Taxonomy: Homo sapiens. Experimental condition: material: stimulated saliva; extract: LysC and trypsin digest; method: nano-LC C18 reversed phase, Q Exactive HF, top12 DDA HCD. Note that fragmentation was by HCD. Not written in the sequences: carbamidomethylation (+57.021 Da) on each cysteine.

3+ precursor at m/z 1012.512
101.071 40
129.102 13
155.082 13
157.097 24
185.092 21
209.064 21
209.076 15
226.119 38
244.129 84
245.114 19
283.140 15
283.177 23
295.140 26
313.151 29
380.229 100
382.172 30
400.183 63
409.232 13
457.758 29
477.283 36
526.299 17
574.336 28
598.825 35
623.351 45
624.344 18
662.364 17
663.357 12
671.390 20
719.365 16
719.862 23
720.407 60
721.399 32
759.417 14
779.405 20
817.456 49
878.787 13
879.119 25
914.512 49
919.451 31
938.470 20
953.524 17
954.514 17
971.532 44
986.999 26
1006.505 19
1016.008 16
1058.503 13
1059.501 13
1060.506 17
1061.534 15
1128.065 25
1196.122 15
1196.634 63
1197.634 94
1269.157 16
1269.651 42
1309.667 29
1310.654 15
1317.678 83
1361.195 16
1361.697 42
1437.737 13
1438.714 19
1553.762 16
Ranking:
  SARSPPGKPQGPPPQGGNQ[Deamidated]PQGPPPPPGKPQ, 0.40
  SARSPPGKPQGPPPQGGN[Deamidated]QPQGPPPPPGKPQ, 0.30
  SARSPPGKPQGPPPQ[Deamidated]GGNQPQGPPPPPGKPQ, 0.10
  SARSPPGKPQGPPPQGGNQPQ[Deamidated]GPPPPPGKPQ, 0.05
Same sequence; the site is what is uncertain.
Neutral mass: 3034.514 Da
Fragment matches for the first candidate:
  380.229 internal PPGK
  244.129 y2
  1317.678 y27 2+
  1196.634 y12
  720.407 y7
  817.456 y8
  914.512 y9
  623.351 y6
  971.532 y10
  1361.697 y28 2+ 13C
  1269.651 y26 2+ 13C
  101.071 Imm-Q
  226.119 y2-H2O
  477.283 internal PPGKP
  598.825 y12 2+
  457.758 y9 2+
  574.336 internal PPPPGK
  986.999 y20 2+
  1128.065 y23 2+
  283.177 internal PGK
  938.470 y19 2+
  954.514 y10-NH3
  526.299 y5
  1269.157 y26 2+
  1361.195 y28 2+
  1553.762 y16
  283.140 internal PQG
  1061.534 b22 2+
  409.232 y8 2+